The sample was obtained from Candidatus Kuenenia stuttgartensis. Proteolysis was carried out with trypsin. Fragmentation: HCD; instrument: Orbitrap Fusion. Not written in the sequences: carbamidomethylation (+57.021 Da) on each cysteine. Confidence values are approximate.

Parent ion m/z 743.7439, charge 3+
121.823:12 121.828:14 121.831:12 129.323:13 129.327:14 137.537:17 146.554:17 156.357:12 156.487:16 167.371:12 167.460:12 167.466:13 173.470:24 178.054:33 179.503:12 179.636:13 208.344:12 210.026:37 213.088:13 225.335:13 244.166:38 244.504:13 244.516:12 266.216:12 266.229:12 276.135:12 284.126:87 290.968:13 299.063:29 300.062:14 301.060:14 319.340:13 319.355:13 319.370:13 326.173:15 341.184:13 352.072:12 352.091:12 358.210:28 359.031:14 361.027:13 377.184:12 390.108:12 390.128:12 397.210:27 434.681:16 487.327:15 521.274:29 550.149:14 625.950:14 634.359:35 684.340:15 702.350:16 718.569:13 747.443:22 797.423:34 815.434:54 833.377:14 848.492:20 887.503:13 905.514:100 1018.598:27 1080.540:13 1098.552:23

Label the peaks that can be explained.
244.17 y2, 358.21 y3, 521.27 y4, 634.36 y5, 747.44 y6, 848.49 y7, 905.51 y8, 1018.60 y9, 276.14 b2, 377.18 b3, 702.35 b6, 815.43 b7, 1098.55 b10, 341.18 y3-NH3, 887.50 y8-H2O, 684.34 b6-H2O, 797.42 b7-H2O, 1080.54 b10-H2O, 284.13 PAD internal, 326.17 PDL internal, 397.21 LPAD internal

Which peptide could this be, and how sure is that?
QFTPDLLPADLLGTLIYNPK
P(correct): 99%

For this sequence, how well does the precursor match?
By calculation the m/z is 743.7437, which means an error of +0.3 ppm.

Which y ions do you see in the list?
y2, y3, y4, y5, y6, y7, y8 and y9.